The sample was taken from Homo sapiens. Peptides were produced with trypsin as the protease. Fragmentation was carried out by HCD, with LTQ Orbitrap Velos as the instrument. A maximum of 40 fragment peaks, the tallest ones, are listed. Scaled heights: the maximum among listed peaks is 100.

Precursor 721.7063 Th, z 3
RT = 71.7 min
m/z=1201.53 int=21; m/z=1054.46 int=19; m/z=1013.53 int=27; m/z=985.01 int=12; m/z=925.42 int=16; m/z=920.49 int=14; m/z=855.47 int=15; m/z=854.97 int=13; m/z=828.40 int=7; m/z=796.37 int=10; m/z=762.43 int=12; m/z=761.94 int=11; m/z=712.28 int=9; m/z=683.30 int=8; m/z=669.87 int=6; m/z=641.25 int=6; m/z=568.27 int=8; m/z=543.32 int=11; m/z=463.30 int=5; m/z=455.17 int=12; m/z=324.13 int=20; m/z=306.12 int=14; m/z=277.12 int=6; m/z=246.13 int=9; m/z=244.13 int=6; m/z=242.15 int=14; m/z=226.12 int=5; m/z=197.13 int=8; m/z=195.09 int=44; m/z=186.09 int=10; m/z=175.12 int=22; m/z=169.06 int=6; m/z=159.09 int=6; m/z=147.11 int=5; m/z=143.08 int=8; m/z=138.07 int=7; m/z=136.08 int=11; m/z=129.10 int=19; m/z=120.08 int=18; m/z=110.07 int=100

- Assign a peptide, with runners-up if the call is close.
  HGEMWAISPNDRLIPAVTR
Probability: 99%

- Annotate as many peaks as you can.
  110.07	imm(H)
159.09	imm(W)
175.12	y1
195.09	b2
306.12	b3-H2O
324.13	b3
455.17	b4
463.30	y8++
543.32	y5
641.25	b5
669.87	y12++
712.28	b6
761.94	y14++
762.43	y14++ 13C
854.97	y15++
855.47	y15++ 13C
920.49	y16++
985.01	y17++
1013.53	y18++

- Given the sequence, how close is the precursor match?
  The calculated m/z comes out at 721.7091, for an error of -3.9 ppm.